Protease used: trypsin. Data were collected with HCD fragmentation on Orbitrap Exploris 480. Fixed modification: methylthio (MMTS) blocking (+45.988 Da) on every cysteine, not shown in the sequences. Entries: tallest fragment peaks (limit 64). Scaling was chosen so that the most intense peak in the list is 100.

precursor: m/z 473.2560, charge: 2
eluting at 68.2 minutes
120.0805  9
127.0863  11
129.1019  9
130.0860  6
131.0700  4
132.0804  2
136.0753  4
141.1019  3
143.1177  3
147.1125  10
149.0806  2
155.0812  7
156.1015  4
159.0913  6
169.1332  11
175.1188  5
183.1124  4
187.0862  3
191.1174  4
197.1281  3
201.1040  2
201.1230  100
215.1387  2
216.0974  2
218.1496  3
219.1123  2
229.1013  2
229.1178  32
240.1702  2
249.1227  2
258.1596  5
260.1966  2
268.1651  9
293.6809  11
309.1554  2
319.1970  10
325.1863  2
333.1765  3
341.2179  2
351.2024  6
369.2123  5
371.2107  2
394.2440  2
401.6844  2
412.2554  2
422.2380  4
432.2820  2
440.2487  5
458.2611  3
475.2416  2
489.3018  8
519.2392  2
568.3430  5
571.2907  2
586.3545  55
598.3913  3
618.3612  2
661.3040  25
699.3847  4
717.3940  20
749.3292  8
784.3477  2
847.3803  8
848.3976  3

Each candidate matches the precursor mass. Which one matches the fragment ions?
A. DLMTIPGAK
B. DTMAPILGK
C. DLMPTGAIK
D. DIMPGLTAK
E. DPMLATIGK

DIMPGLTAK (D). The b and y ion matches total 6 for A, 2 for B, 7 for C, 9 for D and 2 for E.

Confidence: firm
Annotated peaks: y1 (147.1125) | y2 (218.1496) | y3 (319.1970) | y4 (432.2820) | y5 (489.3018) | y6 (586.3545) | y6++ (293.6809) | y7 (717.3940) | b2 (229.1178) | y1-H2O (129.1019) | y1-NH3 (130.0860) | y6-H2O (568.3430) | y7-H2O (699.3847) | a2 (201.1230) | int PG-CO (127.0863) | int PG (155.0812) | int LT-H2O (197.1281) | int MP-CO (201.1040) | int LT (215.1387) | int MP (229.1013) | int PGL (268.1651) | int PGLT (369.2123) | int PGLTA (440.2487)